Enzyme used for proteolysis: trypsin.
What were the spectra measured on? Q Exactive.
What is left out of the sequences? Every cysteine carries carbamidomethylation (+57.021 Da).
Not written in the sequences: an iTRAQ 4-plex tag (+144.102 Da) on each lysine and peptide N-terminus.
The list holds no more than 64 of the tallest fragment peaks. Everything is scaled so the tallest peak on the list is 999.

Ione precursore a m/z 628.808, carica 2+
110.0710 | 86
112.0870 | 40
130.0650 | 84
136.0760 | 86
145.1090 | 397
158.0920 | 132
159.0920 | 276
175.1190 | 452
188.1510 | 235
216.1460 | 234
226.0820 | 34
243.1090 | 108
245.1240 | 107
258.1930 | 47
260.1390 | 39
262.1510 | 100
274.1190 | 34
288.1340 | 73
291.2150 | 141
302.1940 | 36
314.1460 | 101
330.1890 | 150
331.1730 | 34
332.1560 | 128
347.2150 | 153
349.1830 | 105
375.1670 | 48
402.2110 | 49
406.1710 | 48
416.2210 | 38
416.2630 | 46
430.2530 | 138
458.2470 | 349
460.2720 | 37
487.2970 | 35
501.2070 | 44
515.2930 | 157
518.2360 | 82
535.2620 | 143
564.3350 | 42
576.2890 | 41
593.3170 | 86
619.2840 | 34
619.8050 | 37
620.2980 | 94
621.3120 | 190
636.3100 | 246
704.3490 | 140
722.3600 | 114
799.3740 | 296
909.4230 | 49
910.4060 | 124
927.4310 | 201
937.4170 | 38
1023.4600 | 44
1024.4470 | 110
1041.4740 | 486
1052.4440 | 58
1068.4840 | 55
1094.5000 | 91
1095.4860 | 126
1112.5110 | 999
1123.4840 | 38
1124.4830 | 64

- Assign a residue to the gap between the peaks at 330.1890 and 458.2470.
  The distance between the peaks is 128.0580, which fits the residue mass of glutamine (Q), 128.0586.

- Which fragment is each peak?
  175.1190 is y1, 262.1510 is y2, 349.1830 is y3, 535.2620 is y4, 636.3100 is y5, 799.3740 is y6, 927.4310 is y7, 1041.4740 is y8, 216.1460 is b1, 330.1890 is b2, 458.2470 is b3, 621.3120 is b4, 722.3600 is b5, 158.0920 is y1-NH3, 245.1240 is y2-NH3, 331.1730 is y3-H2O, 332.1560 is y3-NH3, 518.2360 is y4-NH3, 619.2840 is y5-NH3, 909.4230 is y7-H2O, 910.4060 is y7-NH3, 1023.4600 is y8-H2O, 1024.4470 is y8-NH3, 704.3490 is b5-H2O, 188.1510 is a1, 302.1940 is a2, 430.2530 is a3, 593.3170 is a4, 619.8050 is prec-H2O²⁺, 620.2980 is prec-NH3²⁺, 243.1090 is int. NQ, 260.1390 is int. TW-CO, 274.1190 is int. WS, 288.1340 is int. TW, 375.1670 is int. TWS, 406.1710 is int. NQY, 112.0870 is imm. R-NH3, 136.0760 is imm. Y, 159.0920 is imm. W, 145.1090 is intact tag

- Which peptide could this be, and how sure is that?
  ANQYTWSSR [confident, 99%]

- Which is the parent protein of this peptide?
  Tripeptidyl-peptidase 2 (Tpp2, Q64514), residues 404 to 412.

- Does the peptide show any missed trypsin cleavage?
  None present.

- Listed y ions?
  y1, y2, y3, y4, y5, y6, y7 and y8.

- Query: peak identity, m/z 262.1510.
  m/z 262.1510 is assigned as y2, that is, the last 2 residues (SR), charge 1+.